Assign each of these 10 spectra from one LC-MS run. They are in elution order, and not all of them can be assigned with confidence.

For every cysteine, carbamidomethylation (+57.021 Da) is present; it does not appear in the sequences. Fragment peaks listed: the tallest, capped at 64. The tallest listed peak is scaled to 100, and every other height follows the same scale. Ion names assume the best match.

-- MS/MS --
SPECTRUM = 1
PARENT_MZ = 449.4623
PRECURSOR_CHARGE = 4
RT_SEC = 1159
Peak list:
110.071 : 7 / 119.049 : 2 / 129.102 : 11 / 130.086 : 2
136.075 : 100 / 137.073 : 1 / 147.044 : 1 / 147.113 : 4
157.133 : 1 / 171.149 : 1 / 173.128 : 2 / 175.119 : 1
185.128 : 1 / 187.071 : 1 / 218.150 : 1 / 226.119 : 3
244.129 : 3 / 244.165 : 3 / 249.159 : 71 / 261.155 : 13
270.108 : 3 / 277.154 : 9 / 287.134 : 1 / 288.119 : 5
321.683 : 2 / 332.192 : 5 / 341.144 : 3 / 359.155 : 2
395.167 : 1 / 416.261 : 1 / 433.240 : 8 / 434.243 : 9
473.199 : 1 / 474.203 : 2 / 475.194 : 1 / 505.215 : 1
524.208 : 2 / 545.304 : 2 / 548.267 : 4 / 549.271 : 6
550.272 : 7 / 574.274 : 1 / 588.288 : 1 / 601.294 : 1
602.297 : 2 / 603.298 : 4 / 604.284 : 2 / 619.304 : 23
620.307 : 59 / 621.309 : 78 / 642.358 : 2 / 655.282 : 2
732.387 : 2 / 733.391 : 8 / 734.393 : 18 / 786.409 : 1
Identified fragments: [(175.12, "y1"), (416.26, "y3"), (545.30, "y4"), (642.36, "y5"), (321.68, "y5^2+"), (786.41, "y7"), (395.17, "b4"), (524.21, "b5"), (505.22, "b10^2+"), (110.07, "imm H")]
Leading candidate: HGEAEPHGGHSGPELQR
Estimated confidence: 90%
Protein's organism: Bos taurus | Measured neutral mass: 1793.820 Da | Termini: one end was not made by the enzyme | Order not shown by the fragments: H1-A4, P6-H10, S11-G12, L15-Q16

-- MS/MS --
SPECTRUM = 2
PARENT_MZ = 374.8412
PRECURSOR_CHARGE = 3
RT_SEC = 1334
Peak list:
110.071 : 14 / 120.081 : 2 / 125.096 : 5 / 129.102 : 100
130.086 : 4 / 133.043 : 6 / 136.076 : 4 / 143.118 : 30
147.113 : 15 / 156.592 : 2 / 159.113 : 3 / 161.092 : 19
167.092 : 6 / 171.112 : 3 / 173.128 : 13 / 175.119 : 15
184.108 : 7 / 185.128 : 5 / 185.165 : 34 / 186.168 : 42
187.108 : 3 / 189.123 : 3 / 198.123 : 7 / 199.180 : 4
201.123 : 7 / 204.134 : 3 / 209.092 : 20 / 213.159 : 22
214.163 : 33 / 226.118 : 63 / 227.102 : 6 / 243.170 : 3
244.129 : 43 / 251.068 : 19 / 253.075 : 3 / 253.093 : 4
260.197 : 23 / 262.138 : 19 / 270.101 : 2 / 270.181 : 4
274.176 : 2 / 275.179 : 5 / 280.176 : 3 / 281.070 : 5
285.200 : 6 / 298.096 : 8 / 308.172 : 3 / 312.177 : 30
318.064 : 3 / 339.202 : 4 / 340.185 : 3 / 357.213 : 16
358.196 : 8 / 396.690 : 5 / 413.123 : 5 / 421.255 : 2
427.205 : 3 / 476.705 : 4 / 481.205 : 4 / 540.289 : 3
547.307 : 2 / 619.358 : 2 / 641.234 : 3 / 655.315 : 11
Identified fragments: [(175.12, "y1"), (312.18, "y2"), (156.59, "y2^2+"), (427.21, "y3"), (540.29, "y4"), (655.32, "y5"), (396.69, "y6^2+"), (476.71, "y7^2+"), (171.11, "b2"), (143.12, "a2"), (110.07, "imm H"), (133.04, "imm C(cam)")]
Leading candidate: GLCHDIDHR
Estimated confidence: 95%
Protein's organism: Bos taurus | Measured neutral mass: 1121.502 Da | Termini: one end was not made by the enzyme | Order not shown by the fragments: G1-L2

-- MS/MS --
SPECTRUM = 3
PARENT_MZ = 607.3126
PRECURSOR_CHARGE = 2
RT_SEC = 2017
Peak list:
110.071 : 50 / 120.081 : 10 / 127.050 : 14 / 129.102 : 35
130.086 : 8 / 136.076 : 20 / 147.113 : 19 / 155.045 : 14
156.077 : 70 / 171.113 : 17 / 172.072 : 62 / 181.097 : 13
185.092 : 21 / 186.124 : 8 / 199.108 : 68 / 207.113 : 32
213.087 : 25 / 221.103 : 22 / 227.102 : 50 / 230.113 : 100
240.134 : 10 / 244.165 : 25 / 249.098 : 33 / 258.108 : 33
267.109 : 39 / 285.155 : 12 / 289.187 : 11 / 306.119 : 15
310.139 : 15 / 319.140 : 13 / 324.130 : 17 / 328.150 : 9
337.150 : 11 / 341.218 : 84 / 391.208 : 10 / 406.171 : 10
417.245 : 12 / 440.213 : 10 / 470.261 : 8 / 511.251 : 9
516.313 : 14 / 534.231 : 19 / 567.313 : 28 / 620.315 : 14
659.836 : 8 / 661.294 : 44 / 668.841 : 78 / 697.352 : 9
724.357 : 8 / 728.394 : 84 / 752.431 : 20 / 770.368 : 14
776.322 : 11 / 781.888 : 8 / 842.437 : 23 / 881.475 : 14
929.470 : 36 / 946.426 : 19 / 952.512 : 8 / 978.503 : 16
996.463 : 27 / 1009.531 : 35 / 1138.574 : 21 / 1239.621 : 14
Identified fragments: [(147.11, "y1"), (289.19, "y3"), (417.25, "y4"), (516.31, "y5"), (728.39, "y7"), (842.44, "y8"), (929.47, "y9"), (172.07, "b2"), (285.16, "b3"), (129.10, "y1-H2O"), (130.09, "y1-NH3"), (1138.57, "y11-H2O"), (155.05, "b2-NH3"), (440.21, "int. PDVQ"), (511.25, "int. PDVQA")]
Leading candidate: GNLSNPDVQAAK
Estimated confidence: 99%
Measured neutral mass: 1212.611 Da | Termini: one end was not made by the enzyme | Order not shown by the fragments: G1-N2, P6-D7

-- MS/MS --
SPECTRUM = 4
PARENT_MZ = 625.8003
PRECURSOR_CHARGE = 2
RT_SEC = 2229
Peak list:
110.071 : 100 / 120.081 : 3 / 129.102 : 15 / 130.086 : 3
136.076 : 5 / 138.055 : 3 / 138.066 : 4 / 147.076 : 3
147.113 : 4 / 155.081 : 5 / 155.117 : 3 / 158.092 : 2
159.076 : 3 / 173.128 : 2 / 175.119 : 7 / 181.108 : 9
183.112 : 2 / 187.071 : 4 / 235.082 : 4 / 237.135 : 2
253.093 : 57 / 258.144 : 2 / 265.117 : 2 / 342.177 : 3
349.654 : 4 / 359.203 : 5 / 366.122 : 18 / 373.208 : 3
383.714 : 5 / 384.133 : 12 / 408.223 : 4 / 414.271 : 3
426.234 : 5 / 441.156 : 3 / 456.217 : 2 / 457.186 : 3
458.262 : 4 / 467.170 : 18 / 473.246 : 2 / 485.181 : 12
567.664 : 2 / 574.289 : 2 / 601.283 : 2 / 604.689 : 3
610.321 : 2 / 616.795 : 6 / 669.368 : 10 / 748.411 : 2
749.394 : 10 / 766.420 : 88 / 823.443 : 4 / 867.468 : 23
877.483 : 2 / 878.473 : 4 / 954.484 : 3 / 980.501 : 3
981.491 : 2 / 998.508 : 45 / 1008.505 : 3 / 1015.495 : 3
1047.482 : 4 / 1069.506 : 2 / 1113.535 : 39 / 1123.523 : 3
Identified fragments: [(175.12, "y1"), (359.20, "y3"), (473.25, "y4"), (669.37, "y6"), (766.42, "y7"), (383.71, "y7^2+"), (867.47, "y8"), (998.51, "y9"), (1113.54, "y10"), (253.09, "b2"), (384.13, "b3"), (485.18, "b4"), (158.09, "y1-NH3"), (342.18, "y3-NH3"), (456.22, "y4-NH3"), (748.41, "y7-H2O"), (749.39, "y7-NH3"), (980.50, "y9-H2O"), (235.08, "b2-H2O"), (366.12, "b3-H2O"), (467.17, "b4-H2O"), (457.19, "a4"), (616.80, "p-H2O^2+"), (408.22, "int. PPVN"), (110.07, "imm H")]
Leading candidate: HDMTPPVNPSR
Estimated confidence: 99%
Protein's organism: Bos taurus | Measured neutral mass: 1249.586 Da | Termini: one end was not made by the enzyme | Order not shown by the fragments: P6-V7, P9-S10

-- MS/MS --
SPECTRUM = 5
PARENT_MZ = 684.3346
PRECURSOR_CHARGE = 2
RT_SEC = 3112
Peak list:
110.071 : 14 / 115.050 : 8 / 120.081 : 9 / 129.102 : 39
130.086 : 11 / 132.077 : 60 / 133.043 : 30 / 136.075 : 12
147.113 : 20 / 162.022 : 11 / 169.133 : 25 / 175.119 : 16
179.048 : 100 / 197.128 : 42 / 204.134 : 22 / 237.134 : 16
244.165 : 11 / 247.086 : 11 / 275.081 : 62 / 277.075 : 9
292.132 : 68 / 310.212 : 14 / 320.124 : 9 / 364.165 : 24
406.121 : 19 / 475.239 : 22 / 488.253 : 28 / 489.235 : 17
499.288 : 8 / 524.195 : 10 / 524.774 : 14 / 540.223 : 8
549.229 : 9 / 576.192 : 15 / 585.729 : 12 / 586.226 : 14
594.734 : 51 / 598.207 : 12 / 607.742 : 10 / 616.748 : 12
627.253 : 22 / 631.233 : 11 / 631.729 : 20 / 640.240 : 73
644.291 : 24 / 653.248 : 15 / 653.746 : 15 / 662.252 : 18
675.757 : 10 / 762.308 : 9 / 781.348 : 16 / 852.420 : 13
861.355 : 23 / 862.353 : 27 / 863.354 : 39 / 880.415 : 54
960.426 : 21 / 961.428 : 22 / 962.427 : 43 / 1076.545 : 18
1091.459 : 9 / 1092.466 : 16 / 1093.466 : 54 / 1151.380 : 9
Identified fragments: [(179.05, "y1"), (292.13, "y2"), (488.25, "y4"), (237.13, "b2"), (781.35, "b7"), (880.42, "b8"), (489.24, "b9^2+"), (1076.55, "b10"), (852.42, "a8"), (310.21, "int. PVI"), (110.07, "imm H"), (133.04, "imm C(cam)")]
Leading candidate: VHKEDDGVPVIC
Estimated confidence: 99%
Protein's organism: Bos taurus | Measured neutral mass: 1366.655 Da | Termini: one end was not made by the enzyme | Order not shown by the fragments: V1-H2, K3-G7

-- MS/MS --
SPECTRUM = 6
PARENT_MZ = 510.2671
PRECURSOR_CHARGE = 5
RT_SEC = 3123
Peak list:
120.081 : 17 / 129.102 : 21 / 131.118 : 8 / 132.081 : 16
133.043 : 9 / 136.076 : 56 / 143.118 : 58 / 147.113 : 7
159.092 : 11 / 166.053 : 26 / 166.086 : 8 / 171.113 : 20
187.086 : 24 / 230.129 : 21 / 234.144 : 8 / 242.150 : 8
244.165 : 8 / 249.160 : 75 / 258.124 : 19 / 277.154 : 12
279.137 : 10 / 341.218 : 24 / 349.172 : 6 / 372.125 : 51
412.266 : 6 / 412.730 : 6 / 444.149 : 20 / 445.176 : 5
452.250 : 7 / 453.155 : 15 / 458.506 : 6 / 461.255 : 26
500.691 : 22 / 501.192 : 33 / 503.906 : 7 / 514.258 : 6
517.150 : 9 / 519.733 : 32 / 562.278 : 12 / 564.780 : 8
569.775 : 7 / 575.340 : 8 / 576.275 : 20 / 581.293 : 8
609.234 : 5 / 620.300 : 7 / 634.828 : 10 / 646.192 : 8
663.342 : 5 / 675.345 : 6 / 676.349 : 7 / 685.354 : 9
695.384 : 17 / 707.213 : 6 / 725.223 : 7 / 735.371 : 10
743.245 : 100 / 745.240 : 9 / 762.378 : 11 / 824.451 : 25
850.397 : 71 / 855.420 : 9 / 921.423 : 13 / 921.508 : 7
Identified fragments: [(147.11, "y1"), (244.17, "y2"), (341.22, "y3"), (171.11, "y3^2+"), (824.45, "y7"), (412.73, "y7^2+"), (921.51, "y8"), (461.26, "y8^2+"), (258.12, "b2"), (129.10, "y1-H2O"), (452.25, "y8-H2O^2+"), (230.13, "a2"), (159.09, "imm W")]
Leading candidate: AWLQGAGPHRPAPGETPPEEKPPK
Estimated confidence: 90%
Protein's organism: Bos taurus | Measured neutral mass: 2546.299 Da | Termini: one end was not made by the enzyme | Order not shown by the fragments: A1-W2, L3-T16, P18-K21

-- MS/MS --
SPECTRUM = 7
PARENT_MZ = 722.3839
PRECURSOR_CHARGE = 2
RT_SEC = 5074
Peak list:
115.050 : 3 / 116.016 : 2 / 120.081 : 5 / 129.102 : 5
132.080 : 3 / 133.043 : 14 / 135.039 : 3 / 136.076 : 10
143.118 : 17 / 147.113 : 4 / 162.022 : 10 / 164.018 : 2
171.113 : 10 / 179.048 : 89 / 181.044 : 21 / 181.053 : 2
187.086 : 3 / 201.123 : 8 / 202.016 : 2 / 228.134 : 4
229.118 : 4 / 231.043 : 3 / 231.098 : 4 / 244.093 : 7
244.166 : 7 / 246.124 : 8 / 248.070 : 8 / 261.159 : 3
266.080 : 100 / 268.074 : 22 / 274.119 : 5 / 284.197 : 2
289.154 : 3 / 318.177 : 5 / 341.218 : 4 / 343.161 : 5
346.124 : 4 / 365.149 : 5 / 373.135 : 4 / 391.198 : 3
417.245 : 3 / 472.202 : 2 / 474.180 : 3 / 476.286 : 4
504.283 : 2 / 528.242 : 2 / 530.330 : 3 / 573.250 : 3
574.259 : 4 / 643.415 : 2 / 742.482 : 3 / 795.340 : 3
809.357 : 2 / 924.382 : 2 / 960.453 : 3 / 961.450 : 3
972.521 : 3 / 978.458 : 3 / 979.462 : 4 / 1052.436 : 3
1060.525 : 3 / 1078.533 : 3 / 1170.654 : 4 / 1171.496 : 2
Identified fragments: [(147.11, "y1"), (261.16, "y2"), (318.18, "y3"), (417.25, "y4"), (530.33, "y5"), (643.42, "y6"), (742.48, "y7"), (1170.65, "y11"), (274.12, "b2"), (129.10, "y1-H2O"), (246.12, "a2")]
Leading candidate: SWDNAQVILVGNK
Estimated confidence: 45%
Runners-up: SWDNAQVLLVGNK 45%
Measured neutral mass: 1442.753 Da

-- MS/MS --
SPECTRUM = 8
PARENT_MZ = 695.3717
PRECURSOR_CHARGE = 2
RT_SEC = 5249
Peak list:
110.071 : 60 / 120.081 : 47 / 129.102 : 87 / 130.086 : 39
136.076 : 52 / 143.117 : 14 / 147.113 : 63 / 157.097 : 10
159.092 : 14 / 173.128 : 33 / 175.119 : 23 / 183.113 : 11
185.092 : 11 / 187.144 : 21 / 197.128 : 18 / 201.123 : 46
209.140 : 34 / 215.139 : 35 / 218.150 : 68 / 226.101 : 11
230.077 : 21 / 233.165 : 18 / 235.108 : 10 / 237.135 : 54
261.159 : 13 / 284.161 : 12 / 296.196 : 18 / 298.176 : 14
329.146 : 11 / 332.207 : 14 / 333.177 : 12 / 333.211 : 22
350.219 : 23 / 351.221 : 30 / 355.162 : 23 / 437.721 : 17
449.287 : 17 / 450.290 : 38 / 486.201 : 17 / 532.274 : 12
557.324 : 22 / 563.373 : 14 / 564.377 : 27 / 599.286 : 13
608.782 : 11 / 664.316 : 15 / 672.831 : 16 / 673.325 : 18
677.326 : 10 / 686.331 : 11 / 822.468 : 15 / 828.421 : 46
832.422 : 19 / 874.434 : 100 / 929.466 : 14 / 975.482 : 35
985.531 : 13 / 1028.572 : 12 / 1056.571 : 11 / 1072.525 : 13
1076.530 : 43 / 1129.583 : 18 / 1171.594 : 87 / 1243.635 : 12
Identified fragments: [(147.11, "y1"), (874.43, "y7"), (437.72, "y7^2+"), (975.48, "y8"), (1076.53, "y9"), (201.12, "b2"), (1243.64, "b11"), (129.10, "y1-H2O"), (130.09, "y1-NH3"), (1171.59, "y10-H2O"), (183.11, "b2-H2O"), (296.20, "b3-H2O"), (173.13, "a2"), (355.16, "int. PEQ"), (486.20, "int. PEQM"), (599.29, "int. PEQMI")]
Leading candidate: LSITTPEQMIEK
Estimated confidence: 75%
Measured neutral mass: 1388.729 Da

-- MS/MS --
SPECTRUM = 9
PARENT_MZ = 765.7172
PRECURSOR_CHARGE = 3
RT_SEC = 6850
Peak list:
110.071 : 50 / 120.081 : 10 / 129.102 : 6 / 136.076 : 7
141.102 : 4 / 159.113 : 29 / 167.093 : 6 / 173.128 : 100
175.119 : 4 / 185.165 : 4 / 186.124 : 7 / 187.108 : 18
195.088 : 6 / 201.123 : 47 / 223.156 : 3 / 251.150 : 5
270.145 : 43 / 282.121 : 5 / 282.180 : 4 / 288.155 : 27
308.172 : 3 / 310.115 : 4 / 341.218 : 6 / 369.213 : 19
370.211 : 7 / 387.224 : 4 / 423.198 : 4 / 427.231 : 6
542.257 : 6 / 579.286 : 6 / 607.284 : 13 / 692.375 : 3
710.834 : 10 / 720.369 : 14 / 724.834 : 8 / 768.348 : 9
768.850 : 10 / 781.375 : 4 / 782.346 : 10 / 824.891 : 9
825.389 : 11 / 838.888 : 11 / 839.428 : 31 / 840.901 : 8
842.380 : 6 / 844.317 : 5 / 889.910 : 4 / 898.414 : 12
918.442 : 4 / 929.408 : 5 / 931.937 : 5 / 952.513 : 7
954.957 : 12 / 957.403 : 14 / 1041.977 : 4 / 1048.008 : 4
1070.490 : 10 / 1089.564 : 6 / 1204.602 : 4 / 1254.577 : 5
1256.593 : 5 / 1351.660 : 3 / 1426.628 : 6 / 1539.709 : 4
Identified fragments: [(370.21, "y3"), (427.23, "y4"), (542.26, "y5"), (839.43, "y8"), (952.51, "y9"), (1089.56, "y10"), (1204.60, "y11"), (1351.66, "y12"), (840.90, "y16^2+"), (898.41, "y17^2+"), (954.96, "y18^2+"), (1048.01, "y20^2+"), (201.12, "b2"), (288.16, "b3"), (387.22, "b4"), (889.91, "y17-NH3^2+"), (270.15, "b3-H2O"), (369.21, "b4-H2O"), (173.13, "a2"), (159.11, "int. SV-CO"), (167.09, "int. GH-CO"), (187.11, "int. SV"), (195.09, "int. GH"), (223.16, "int. HL-CO"), (251.15, "int. HL"), (308.17, "int. GHI"), (310.12, "int. DGH"), (423.20, "int. LDGH"), (607.28, "int. PSLDGH"), (110.07, "imm H"), (120.08, "imm F")]
Leading candidate: SLSVLDGSANFDHLPSLDGHIT
Estimated confidence: 90%
Measured neutral mass: 2294.130 Da | Termini: one end was not made by the enzyme | Order not shown by the fragments: S1-L2, G7-N10, P15-L17, H20-T22

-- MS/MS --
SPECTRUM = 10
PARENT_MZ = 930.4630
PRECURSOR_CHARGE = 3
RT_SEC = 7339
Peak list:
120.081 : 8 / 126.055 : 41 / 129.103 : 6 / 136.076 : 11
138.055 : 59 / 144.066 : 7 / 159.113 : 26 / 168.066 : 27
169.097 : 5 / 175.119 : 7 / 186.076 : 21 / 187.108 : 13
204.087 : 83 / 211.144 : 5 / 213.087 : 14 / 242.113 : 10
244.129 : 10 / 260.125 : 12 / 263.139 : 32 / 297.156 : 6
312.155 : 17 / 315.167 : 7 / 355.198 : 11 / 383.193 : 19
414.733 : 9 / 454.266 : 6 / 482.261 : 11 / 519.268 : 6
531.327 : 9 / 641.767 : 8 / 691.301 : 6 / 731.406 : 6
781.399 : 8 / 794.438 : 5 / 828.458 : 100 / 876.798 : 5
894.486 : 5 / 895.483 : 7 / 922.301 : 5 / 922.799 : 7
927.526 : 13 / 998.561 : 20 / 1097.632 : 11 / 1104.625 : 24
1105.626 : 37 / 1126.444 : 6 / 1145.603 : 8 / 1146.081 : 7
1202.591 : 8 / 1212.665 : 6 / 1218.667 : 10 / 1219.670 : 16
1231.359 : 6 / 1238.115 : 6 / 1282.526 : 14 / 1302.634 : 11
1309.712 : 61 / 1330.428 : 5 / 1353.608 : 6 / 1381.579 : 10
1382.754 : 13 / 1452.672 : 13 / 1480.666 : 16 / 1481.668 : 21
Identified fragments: [(175.12, "y1"), (531.33, "y5"), (731.41, "y7"), (828.46, "y8"), (414.73, "y8^2+"), (927.53, "y9"), (998.56, "y10"), (1097.63, "y11"), (1212.67, "y12"), (1309.71, "y13"), (1202.59, "y24^2+"), (1238.12, "y25^2+"), (187.11, "b2"), (244.13, "b3"), (315.17, "b4"), (1126.44, "b12"), (1282.53, "b14"), (1480.67, "b16"), (169.10, "b2-H2O"), (297.16, "b4-H2O"), (159.11, "a2"), (1452.67, "a16"), (312.16, "int. VPD"), (383.19, "int. PDVA"), (482.26, "int. PDVAV"), (1481.67, "b16 M+1")]
Leading candidate: SVGAADGSSWEGVGVVPDVAVPAEAALTR and a sodium ion in place of a proton (+21.982 Da), position not fixed by the fragments
Estimated confidence: 90%
Measured neutral mass: 2788.367 Da

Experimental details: The sample analysed here came from Bos taurus. Recorded for this sample: material: rod outer segment membranes. The proteins had been digested by trypsin. Spectra were acquired by HCD fragmentation; the instrument was Orbitrap Exploris 480.